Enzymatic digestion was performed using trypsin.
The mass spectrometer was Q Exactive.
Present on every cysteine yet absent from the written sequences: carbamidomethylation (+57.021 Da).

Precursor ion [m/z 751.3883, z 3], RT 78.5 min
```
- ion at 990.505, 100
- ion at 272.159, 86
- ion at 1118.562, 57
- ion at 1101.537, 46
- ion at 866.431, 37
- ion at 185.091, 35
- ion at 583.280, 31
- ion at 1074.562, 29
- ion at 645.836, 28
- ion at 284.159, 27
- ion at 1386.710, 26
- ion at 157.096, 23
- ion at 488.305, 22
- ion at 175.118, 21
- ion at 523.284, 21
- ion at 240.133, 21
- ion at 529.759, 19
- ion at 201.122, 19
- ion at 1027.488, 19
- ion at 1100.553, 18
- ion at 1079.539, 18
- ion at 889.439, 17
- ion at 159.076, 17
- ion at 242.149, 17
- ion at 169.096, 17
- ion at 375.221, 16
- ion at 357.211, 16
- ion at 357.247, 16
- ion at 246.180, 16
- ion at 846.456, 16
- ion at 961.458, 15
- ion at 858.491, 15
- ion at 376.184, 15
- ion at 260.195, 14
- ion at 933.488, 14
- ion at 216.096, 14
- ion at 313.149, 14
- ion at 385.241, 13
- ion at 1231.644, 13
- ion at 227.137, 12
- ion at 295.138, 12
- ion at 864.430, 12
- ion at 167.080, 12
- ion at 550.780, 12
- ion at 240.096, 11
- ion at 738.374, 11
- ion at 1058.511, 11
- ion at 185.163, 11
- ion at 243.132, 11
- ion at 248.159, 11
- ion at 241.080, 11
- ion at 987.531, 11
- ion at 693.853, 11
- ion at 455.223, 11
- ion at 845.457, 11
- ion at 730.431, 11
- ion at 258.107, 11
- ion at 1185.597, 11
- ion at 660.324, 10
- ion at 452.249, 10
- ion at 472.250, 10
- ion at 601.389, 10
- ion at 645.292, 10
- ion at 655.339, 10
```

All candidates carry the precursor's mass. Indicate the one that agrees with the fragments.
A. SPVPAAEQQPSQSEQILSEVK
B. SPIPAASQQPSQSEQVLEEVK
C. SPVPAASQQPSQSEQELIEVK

Answer: C
Count of matched b and y ions: 6 for A, 3 for B and 16 for C.

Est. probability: 99%
Explained peaks:
246.180  y2
375.221  y3
488.305  y4
601.389  y5
730.431  y6
858.491  y7
987.531  y8
1074.562  y9
1386.710  y12
693.853  y12^2+
185.091  b2
284.159  b3
452.249  b5
523.284  b6
738.374  b8
866.431  b9
357.211  y3-H2O
1185.597  y10-NH3
167.080  b2-H2O
157.096  a2
240.133  int PAA
295.138  int QPS-H2O
313.149  int QPS
455.223  int PAASQ
583.280  int PAASQQ